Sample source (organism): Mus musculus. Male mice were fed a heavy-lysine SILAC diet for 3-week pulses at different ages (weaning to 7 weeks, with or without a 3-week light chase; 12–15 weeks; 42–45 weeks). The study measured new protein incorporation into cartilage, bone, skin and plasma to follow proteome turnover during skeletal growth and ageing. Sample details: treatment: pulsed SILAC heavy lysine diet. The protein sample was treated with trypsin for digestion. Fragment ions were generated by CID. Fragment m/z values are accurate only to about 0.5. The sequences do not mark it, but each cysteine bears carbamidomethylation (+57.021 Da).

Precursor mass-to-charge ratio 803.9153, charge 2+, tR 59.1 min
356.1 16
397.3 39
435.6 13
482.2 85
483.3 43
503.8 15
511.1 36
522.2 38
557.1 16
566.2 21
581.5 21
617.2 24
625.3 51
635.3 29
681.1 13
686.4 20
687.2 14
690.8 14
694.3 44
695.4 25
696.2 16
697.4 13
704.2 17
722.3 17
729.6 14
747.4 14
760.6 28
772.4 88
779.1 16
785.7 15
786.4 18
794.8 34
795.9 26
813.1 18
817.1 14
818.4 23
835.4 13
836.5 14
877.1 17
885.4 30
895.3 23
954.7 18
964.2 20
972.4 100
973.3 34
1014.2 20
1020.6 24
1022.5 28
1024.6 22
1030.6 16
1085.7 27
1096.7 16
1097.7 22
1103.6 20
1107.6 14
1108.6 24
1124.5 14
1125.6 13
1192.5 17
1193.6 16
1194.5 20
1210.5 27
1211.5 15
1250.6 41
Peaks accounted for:
397.3 y3
511.1 y4
625.3 y5
772.4 y6
885.4 y7
972.4 y8
522.2 b5
635.3 b6
722.3 b7
835.4 b8
1210.5 b11
1192.5 b11-H2O
794.8 prec-H2O 2+
973.3 y8 13C
1193.6 b11-H2O 13C
1211.5 b11 13C
Likeliest peptide: SLYSAISLFNNPM[+15.9949]K[+6.0201] (confidence 0.70); else SLYSAISLFNNP[+15.9949]MK[+6.0201] (confidence 0.25)
The site of the modification is ambiguous.
Organism: Mus musculus